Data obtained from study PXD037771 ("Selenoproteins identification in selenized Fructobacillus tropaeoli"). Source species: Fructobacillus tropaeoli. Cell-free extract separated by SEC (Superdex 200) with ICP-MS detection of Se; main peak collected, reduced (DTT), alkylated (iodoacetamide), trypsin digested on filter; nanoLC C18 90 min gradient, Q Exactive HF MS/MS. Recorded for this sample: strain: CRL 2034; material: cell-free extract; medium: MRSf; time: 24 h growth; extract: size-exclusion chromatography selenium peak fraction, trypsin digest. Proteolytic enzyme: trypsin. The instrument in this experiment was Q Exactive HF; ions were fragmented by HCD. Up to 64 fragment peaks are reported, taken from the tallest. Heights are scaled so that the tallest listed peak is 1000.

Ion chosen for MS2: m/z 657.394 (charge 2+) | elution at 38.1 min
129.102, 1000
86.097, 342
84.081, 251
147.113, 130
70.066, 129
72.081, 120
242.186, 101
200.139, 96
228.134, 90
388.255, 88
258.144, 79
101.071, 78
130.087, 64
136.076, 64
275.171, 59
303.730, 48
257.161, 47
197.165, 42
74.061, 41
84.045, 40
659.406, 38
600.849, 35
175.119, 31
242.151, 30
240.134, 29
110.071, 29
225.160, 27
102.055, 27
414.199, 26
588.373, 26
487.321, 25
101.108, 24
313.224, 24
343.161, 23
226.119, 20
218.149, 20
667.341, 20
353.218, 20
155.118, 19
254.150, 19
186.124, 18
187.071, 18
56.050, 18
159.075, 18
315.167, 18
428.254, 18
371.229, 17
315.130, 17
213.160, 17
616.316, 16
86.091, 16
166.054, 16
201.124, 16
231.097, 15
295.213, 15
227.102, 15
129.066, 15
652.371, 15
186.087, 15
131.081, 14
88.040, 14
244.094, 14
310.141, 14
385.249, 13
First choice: IKADQVATVLQK
Estimated probability: 99%
Elemental formula: C58H104N16O18
Monoisotopic mass: 1312.7715 Da
Intensity explained: 73%
Bond coverage: 10 of 11
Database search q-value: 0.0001
Protein match: Protein GrpE (grpE, A0ABM9MM34)
Position in protein: 172-183
Organism: Fructobacillus tropaeoli
Assignments:
ion	m/z
imm. V	72.08
imm. T	74.06
imm. Q-NH3	84.05
imm. K-NH3	84.08
imm. L/I	86.10
imm. D	88.04
imm. Q	101.07
imm. K	101.11
y1-H2O	129.10
y1-NH3	130.09
y1	147.11
b2-NH3	225.16
b2	242.19
y2-H2O	257.16
y2-NH3	258.14
y2	275.17
b3-H2O	295.21
b3	313.22
internal ADQ	315.13
internal KAD	315.17
internal DQV	343.16
y3-NH3	371.23
y3	388.26
internal ADQV	414.20
b4	428.25
y4	487.32
y5	588.37
y11^2	600.85
y6	659.41